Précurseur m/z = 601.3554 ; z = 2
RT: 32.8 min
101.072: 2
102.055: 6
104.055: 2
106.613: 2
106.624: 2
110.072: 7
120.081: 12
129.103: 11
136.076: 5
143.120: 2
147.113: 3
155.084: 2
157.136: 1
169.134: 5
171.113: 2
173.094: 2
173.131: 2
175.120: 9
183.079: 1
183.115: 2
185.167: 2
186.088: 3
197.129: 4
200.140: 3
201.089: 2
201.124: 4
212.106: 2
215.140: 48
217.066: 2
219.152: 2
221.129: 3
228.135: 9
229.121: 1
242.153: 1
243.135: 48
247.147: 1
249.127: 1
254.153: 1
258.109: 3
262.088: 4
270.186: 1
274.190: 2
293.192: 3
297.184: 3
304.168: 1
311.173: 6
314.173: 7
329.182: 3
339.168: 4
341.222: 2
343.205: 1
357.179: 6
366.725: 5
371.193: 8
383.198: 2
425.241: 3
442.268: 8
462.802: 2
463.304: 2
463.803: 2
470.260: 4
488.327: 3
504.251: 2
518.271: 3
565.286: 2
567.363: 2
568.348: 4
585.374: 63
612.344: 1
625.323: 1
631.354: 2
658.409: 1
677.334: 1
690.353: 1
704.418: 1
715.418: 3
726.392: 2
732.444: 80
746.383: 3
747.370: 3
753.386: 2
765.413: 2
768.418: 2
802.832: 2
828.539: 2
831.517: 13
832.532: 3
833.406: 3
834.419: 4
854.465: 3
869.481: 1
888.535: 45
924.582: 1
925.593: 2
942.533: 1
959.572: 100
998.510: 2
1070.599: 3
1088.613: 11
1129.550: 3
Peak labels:
175.120  y1
274.190  y2
488.327  y4
585.374  y5
293.192  y5++
732.444  y6
366.725  y6++
831.517  y7
888.535  y8
959.572  y9
1088.613  y10
243.135  b2
314.173  b3
371.193  b4
470.260  b5
567.363  y5-H2O
568.348  y5-NH3
715.418  y6-NH3
942.533  y9-NH3
1070.599  y10-H2O
215.140  a2
442.268  a5
173.094  int EA-CO
183.079  int EA-H2O
201.089  int EA
219.152  int VF-CO
228.135  int AGV
247.147  int VF
258.109  int EAG
304.168  int GVF
357.179  int EAGV
102.055  immonium E
120.081  immonium F
Call: LEAGVFPTLVR - 99%
PTMs: none; Precursor error: +8.0 ppm; Matched intensity: 75%; Bond coverage: 9 of 10; Precursor neutral mass: 1200.696 Da

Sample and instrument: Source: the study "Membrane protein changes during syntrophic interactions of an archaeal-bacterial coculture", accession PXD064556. The study covers Nitratidesulfovibrio vulgaris str. Hildenborough and Methanococcus maripaludis S2. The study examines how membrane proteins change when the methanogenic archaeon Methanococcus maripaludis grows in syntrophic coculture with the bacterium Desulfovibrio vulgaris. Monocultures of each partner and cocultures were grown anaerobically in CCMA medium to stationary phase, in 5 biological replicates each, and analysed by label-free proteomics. Stationary-phase cells pelleted, washed, sonicated in Tris; 100 µg protein reduced, alkylated and trypsin-digested by protein aggregation capture; peptides analysed by EASY nanoLC1000 with Orbitrap Exploris 480 MS/MS, label-free. Recorded for this sample: material: whole cells; medium: CCMA medium, anaerobic, 37 °C; time: stationary phase. Proteins were proteolysed with trypsin. The instrument was Orbitrap Exploris 480, and the fragmentation method was HCD.